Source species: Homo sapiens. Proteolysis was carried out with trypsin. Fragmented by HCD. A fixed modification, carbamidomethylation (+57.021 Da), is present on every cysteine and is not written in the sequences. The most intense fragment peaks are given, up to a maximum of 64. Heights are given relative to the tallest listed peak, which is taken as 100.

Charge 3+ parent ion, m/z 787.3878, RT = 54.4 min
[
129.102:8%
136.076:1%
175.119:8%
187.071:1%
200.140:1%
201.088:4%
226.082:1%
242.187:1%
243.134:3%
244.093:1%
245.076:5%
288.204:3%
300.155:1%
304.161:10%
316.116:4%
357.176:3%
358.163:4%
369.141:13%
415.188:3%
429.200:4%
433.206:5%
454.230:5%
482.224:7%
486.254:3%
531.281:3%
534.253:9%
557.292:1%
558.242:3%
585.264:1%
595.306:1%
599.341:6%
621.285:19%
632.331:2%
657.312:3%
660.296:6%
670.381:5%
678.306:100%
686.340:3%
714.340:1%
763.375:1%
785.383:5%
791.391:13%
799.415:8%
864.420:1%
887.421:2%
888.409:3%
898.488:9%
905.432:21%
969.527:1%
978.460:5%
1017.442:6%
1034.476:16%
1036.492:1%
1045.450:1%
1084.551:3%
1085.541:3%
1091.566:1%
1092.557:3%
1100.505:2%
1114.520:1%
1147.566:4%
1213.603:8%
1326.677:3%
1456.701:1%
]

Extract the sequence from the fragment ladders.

Neutral precursor mass: 2359.142 Da, from m/z 787.3878 at charge 3+.

Reading from the C-terminal end, the y series starts at water plus a proton (19.018):
y1 175.119: +156.101 = R
y2 304.161: +129.042 = E
y3 433.206: +129.045 = E
y4 534.253: +101.047 = T
y5 621.285: +87.032 = S
y6 678.306: +57.021 = G
y7 791.391: +113.085 = L/I
y8 905.432: +114.041 = N
y9 1034.476: +129.044 = E
y10 1147.566: +113.090 = L/I
How far from the last y ion to MH+? 1212.58 = a stretch of undetermined residues

b series read N-terminus first; origin at a proton (1.007):
b2 242.187: +241.180 = a gap, perhaps K + L/I
b4 486.254: +244.067 = a gap, perhaps D + E
b5 599.341: +113.087 = L/I
b6 670.381: +71.040 = A
b7 799.415: +129.034 = E
b8 898.488: +99.073 = V
b9 969.527: +71.039 = A
b10 1084.551: +115.024 = a mass that would fit D
b11 1213.603: +129.052 = E
b12 1326.677: +113.074 = L/I

So far the sequence reads {241.180}{244.067}LAEVA{115.024}ELENLGSTEER, with masses in place of the unread parts. L is written for L/I.

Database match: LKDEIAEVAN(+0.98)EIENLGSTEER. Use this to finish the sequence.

Gap 241.180 -> LK (241.179)
Gap 244.067 -> DE (244.070)
Gap 115.024 -> N(+0.98) (115.027)
Whole peptide: calculated 2359.139 Da, measured 2359.142.

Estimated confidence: 99%
Marked peaks: y1 = 175.119; int. AN(+0.98) = 187.071; int. AE = 201.088; int. EN-H2O = 226.082; b2 = 242.187; int. EI = 243.134; int. EN = 244.093; int. DE = 245.076; int. AEV = 300.155; y2 = 304.161; int. AN(+0.98)E = 316.116; int. IEN = 357.176; int. DEI = 358.163; int. DEIA = 429.200; y3 = 433.206; b4 = 486.254; y4 = 534.253; b5 = 599.341; y5 = 621.285; y6-H2O = 660.296; b6 = 670.381; y6 = 678.306; b14^2 = 785.383; y7 = 791.391; b7 = 799.415; y8-H2O = 887.421; y8-NH3 = 888.409; b8 = 898.488; y8 = 905.432; b9 = 969.527; y9-NH3 = 1017.442; y9 = 1034.476; b10 = 1084.551; y10 = 1147.566; b11 = 1213.603; b12 = 1326.677